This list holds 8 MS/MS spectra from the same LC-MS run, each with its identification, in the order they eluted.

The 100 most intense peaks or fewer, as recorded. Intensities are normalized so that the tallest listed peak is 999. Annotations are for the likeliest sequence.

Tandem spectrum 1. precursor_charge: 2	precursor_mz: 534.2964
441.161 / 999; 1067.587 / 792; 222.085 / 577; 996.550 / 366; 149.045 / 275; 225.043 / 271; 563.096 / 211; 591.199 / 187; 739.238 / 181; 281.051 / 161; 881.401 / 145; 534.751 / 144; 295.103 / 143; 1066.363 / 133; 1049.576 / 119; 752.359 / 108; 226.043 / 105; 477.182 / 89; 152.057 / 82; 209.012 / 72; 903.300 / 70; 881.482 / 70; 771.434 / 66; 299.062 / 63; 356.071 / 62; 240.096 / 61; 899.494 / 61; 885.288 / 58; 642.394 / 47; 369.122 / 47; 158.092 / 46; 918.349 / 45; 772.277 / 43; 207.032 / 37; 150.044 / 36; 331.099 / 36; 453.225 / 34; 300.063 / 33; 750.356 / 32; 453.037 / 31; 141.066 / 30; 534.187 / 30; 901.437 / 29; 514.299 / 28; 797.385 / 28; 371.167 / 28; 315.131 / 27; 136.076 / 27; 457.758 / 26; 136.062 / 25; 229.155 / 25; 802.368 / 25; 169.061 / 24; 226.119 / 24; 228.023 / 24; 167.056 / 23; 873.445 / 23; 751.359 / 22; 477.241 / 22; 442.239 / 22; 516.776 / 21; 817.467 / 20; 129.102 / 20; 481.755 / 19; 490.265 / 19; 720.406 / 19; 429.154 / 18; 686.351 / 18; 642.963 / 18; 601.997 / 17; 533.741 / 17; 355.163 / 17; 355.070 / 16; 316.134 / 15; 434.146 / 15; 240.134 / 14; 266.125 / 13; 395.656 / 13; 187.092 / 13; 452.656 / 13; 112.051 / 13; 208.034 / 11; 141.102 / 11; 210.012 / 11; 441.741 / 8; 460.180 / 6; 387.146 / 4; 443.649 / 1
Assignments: 229.155: y2; 514.299: y4; 642.394: y5; 771.434: y6; 899.494: y7; 996.550: y8; 881.482: y7-H2O; 441.741: y7-NH3^2+; 490.265: y8-NH3^2+; 141.102: a2; 1067.587: precursor
ID: APQEKERPL, probability 90%
Explained intensity: 21%

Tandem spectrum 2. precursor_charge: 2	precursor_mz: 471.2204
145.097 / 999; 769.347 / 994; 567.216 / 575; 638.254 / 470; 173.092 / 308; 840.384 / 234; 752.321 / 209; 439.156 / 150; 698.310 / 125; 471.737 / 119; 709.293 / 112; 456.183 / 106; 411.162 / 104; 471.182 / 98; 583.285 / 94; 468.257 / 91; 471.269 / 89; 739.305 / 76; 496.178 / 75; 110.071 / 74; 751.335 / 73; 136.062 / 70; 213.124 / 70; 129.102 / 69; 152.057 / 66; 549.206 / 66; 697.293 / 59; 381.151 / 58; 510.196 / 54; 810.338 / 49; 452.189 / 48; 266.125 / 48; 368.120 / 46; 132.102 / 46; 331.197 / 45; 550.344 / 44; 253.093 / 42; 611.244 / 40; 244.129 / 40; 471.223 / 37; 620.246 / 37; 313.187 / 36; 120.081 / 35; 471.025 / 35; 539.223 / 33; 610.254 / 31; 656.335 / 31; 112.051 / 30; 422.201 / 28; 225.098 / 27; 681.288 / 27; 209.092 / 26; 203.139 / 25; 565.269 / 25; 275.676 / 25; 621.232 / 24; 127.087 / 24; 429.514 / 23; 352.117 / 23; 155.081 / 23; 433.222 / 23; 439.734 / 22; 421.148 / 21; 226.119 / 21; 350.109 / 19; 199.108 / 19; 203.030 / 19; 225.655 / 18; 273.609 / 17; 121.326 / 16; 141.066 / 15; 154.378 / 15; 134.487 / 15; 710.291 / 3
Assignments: 132.102: y1; 203.139: y2; 331.197: y3; 468.257: y4; 583.285: y5; 698.310: y6; 769.347: y7; 840.384: y8; 173.092: b2; 244.129: b3; 611.244: b6; 739.305: b7; 810.338: b8; 313.187: y3-H2O; 565.269: y5-H2O; 681.288: y6-NH3; 751.335: y7-H2O; 752.321: y7-NH3; 155.081: b2-H2O; 226.119: b3-H2O; 145.097: a2; 471.223: precursor^2+; 225.098: int. DH-CO; 253.093: int. DH; 266.125: int. HQ; 368.120: int. DDH; 381.151: int. DHQ; 439.156: int. ADDH; 452.189: int. DHQA; 496.178: int. DDHQ; 110.071: Imm-H
ID: TAADDHQAL, probability 99%
Explained intensity: 60%

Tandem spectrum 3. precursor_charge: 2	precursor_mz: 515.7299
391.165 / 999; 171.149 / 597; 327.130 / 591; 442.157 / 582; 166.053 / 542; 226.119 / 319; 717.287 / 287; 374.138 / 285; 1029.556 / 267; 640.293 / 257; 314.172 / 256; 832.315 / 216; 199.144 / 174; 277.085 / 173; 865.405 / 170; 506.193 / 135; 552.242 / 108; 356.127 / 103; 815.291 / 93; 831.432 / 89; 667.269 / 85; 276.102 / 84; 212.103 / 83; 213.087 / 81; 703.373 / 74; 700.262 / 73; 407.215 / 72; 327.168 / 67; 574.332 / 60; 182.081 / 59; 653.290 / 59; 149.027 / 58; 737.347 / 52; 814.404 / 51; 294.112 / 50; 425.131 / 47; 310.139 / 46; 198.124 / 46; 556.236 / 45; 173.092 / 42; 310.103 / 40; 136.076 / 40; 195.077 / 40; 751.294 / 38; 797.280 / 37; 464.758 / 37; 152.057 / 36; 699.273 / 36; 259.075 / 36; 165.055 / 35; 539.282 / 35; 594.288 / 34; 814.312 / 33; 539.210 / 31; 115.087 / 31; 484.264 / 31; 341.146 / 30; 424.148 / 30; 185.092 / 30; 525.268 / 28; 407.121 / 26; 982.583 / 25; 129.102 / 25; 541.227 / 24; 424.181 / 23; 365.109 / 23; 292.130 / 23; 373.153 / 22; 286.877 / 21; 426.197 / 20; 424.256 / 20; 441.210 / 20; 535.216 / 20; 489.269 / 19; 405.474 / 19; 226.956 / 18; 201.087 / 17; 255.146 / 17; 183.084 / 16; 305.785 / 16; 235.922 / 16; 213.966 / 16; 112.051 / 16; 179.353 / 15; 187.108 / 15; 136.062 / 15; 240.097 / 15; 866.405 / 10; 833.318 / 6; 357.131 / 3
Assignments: 166.053: y1; 294.112: y2; 391.165: y3; 506.193: y4; 717.287: y6; 832.315: y7; 199.144: b2; 314.172: b3; 525.268: b5; 640.293: b6; 737.347: b7; 865.405: b8; 276.102: y2-H2O; 277.085: y2-NH3; 327.168: y3-CH4SO; 373.153: y3-H2O; 374.138: y3-NH3; 556.236: y5-CH4SO; 653.290: y6-CH4SO; 699.273: y6-H2O; 700.262: y6-NH3; 814.312: y7-H2O; 815.291: y7-NH3; 171.149: a2; 185.092: int. DP-CO; 198.124: int. PQ-CO; 212.103: int. PN; 213.087: int. DP; 226.119: int. PQ; 327.130: int. DPN; 341.146: int. DPQ; 424.181: int. PNDP; 426.197: int. VDPN; 442.157: int. DPND; 552.242: int. PNDPQ; 833.318: y7 M+1; 866.405: b8 M+1
ID: VVDPNDPQM(+15.99), probability 99%
Explained intensity: 77%

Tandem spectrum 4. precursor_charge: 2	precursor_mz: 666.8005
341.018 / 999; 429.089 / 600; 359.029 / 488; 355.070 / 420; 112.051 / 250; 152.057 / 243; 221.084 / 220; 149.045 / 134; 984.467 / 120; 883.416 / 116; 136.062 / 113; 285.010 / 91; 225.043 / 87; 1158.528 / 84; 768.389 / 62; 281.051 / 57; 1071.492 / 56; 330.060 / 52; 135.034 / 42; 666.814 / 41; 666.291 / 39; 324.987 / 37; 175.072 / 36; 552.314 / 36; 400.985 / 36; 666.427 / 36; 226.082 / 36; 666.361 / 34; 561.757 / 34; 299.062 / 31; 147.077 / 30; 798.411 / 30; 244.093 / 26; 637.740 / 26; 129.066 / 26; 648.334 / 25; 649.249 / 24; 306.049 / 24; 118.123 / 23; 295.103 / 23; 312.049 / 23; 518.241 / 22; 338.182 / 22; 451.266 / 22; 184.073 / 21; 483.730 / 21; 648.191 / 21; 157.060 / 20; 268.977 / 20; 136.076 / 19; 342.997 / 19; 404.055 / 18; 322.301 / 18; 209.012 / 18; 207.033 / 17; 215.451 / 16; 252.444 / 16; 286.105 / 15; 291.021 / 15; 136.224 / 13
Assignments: 338.182: y2; 451.266: y3; 552.314: y4; 768.389: y6; 883.416: y7; 984.467: y8; 1071.492: y9; 1158.528: y10; 175.072: b2; 483.730: y8-H2O^2+; 157.060: b2-H2O; 244.093: b3-H2O; 147.077: a2; 136.076: Imm-Y
ID: SSSSTDSETLRY, probability 90%
Explained intensity: 13%

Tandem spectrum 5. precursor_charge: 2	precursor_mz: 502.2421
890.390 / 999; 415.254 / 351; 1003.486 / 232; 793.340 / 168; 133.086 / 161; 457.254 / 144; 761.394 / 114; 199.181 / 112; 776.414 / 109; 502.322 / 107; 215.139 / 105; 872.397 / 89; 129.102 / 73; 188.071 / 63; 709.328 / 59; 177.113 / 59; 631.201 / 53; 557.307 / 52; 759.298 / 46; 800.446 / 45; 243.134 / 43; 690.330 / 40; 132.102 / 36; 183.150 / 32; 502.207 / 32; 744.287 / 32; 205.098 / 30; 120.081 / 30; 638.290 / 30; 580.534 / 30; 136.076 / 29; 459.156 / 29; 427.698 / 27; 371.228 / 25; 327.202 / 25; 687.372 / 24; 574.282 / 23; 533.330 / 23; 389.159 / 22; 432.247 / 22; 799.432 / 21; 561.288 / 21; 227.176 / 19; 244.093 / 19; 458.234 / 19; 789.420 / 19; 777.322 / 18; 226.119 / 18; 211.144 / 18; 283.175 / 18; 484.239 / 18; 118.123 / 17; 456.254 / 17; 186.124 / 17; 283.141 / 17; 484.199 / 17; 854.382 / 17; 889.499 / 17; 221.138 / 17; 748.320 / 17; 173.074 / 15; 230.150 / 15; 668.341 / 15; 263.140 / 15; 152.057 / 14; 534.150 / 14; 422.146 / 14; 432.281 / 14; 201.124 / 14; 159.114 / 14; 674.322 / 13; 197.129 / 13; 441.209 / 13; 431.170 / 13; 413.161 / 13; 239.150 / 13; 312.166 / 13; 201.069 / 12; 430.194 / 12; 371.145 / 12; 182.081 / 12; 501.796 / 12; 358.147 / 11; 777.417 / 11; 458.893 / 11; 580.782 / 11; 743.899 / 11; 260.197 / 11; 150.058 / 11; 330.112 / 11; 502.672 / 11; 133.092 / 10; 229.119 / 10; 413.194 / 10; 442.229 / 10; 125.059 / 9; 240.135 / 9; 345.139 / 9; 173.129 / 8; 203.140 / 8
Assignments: 132.102: y1; 260.197: y2; 432.247: y4; 561.288: y5; 690.330: y6; 793.340: y7; 890.390: y8; 211.144: b2; 744.287: b7; 183.150: a2; 330.112: int. PCE; 430.194: int. EGDK; 459.156: int. PCEE; 631.201: int. PCEEGD
ID: IPCEEGDKL, probability 99%
Explained intensity: 33%

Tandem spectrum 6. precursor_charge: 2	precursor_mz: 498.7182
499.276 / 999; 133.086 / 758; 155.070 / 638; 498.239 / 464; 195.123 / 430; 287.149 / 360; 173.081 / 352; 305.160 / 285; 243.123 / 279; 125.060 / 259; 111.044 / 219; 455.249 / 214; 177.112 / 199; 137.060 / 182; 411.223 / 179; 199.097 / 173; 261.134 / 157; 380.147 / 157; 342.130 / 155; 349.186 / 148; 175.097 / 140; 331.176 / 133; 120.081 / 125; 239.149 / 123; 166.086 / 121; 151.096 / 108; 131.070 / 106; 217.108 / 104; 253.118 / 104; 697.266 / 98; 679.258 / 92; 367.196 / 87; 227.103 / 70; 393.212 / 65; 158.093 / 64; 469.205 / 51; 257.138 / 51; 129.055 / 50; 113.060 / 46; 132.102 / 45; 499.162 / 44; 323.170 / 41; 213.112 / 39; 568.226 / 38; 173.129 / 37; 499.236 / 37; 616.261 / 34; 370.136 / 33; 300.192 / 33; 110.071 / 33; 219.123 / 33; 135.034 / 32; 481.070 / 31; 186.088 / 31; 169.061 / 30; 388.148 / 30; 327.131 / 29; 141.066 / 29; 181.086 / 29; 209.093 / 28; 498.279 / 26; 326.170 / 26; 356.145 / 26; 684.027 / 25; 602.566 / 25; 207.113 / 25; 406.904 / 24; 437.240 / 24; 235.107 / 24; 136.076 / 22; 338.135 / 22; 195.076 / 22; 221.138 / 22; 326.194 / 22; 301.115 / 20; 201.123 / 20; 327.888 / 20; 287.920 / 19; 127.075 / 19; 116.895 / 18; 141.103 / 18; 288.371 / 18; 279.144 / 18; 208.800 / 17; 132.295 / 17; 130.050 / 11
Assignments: 166.086: y1; 253.118: y2; 186.088: b2; 301.115: b3; 388.148: b4; 616.261: b6; 235.107: y2-H2O; 169.061: b2-NH3; 370.136: b4-H2O; 469.205: b5-H2O; 158.093: a2; 120.081: Imm-F
ID: NADSVEQSF, probability 90%
Explained intensity: 7%

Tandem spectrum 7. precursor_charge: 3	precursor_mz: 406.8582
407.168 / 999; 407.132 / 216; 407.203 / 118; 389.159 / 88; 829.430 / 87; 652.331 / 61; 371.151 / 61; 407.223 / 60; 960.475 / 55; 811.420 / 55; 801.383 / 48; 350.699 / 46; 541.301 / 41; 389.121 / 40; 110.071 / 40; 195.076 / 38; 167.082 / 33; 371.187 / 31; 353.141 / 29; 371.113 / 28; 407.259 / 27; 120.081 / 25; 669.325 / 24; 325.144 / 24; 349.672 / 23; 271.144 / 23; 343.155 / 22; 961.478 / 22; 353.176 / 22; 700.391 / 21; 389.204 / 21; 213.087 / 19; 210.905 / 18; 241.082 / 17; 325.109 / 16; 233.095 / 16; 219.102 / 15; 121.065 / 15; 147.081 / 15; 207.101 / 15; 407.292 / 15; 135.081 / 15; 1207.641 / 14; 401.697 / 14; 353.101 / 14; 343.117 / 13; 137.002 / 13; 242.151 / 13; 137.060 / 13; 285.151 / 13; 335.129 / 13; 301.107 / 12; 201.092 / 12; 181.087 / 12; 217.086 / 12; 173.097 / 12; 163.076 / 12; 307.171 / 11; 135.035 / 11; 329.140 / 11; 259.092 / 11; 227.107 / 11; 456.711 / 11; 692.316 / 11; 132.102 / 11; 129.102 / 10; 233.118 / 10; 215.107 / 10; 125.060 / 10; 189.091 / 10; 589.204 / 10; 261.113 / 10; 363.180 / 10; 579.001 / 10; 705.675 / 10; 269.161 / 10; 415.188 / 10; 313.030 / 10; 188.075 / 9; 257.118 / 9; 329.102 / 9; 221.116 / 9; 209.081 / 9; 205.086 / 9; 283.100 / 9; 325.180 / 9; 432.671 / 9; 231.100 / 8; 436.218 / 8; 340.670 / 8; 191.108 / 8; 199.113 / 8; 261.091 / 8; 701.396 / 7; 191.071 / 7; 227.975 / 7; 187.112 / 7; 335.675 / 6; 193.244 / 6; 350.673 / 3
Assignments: 132.102: y1; 269.161: y2; 199.113: y3^2+; 700.391: y5; 350.699: y5^2+; 829.430: y6; 960.475: y7; 259.092: b2; 811.420: y6-H2O; 241.082: b2-H2O; 231.100: a2; 110.071: Imm-H; 120.081: Imm-F; 701.396: y5 M+1; 961.478: y7 M+1
ID: EEMEFRQHL, probability 99%
Explained intensity: 13%

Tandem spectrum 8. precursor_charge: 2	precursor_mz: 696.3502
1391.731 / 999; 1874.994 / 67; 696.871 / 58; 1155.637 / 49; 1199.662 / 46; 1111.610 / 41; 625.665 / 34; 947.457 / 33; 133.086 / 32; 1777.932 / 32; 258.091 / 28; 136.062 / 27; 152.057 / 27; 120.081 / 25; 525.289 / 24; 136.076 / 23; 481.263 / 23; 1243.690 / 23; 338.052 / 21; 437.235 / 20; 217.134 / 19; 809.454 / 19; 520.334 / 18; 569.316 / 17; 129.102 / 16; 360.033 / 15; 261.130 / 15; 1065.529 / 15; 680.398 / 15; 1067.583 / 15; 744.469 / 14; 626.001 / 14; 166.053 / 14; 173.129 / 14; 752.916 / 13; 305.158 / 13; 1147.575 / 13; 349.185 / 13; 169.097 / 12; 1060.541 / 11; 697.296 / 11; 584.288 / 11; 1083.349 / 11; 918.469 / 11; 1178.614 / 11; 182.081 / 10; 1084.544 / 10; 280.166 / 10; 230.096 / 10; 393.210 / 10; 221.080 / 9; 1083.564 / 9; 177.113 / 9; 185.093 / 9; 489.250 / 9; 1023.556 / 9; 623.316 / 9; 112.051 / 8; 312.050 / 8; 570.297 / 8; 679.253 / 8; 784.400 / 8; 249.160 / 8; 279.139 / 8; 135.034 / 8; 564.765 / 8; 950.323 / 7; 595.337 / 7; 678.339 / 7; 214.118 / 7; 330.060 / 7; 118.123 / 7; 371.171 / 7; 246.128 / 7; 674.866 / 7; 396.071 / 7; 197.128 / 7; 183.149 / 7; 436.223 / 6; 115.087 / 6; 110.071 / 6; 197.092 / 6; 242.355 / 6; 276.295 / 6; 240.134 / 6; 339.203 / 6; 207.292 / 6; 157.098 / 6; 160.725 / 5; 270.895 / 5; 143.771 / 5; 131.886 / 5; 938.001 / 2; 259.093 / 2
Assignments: 166.053: y1; 279.139: y2; 570.297: y4; 784.400: y6; 947.457: y7; 1060.541: y8; 1147.575: y9; 217.134: a2; 120.081: Imm-F; 136.076: Imm-Y
ID: FPSIYDVKYLM(+15.99), probability 90%
Explained intensity: 7%

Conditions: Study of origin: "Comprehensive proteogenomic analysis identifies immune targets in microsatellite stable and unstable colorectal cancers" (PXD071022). Origin (species): Homo sapiens. The sample: material: primary tumor tissue (rectum); clinical group: rectum adenocarcinoma; extract: HLA class I peptides (W6/32 immunoprecipitation). Was there a digestion step? No, the peptides were measured without protease treatment. Measurements were performed with Orbitrap Ascend as the instrument.